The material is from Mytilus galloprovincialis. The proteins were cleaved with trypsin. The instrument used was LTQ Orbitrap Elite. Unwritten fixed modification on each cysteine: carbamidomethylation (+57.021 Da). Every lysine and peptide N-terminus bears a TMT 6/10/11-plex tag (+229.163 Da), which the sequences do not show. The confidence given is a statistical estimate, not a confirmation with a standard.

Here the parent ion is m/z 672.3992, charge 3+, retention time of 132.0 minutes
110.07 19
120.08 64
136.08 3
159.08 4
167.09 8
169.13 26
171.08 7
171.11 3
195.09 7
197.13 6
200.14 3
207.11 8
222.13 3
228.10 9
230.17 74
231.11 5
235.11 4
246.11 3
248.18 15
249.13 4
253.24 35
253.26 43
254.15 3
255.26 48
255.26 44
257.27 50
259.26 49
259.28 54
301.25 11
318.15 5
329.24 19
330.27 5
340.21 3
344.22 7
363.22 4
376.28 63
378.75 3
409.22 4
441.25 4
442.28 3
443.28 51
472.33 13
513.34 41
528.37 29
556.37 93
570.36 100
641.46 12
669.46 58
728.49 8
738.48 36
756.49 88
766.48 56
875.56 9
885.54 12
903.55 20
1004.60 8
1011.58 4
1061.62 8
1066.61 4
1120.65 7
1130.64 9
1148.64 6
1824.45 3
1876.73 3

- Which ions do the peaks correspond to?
  110.07: immonium H
120.08: immonium F
159.08: TG internal
167.09: GH-CO internal
169.13: PV-CO internal
195.09: GH internal
197.13: PV internal
207.11: SF-CO internal
228.10: TGS-H2O internal
230.17: whole tag
231.11: FT-H2O internal
235.11: SF internal
246.11: TGS internal
249.13: FT internal
254.15: PVG internal
301.25: a1
329.24: b1
376.28: y1
443.28: b2
513.34: y2
528.37: a3
556.37: b3
570.36: y3
641.46: a4
669.46: b4
728.49: a5
738.48: b5-H2O
756.49: b5
766.48: y5
875.56: a6
885.54: b6-H2O
903.55: b6
1004.60: b7
1011.58: y8
1061.62: b8
1130.64: b9-H2O

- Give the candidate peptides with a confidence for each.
  VNLLSFTGSTPVGHK
Confidence: 99%
Close rivals: none in contention

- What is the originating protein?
  aldehyde dehydrogenase (NAD(+)) (MGAL_10B008825, A0A8B6G8I1), residues 69 to 83.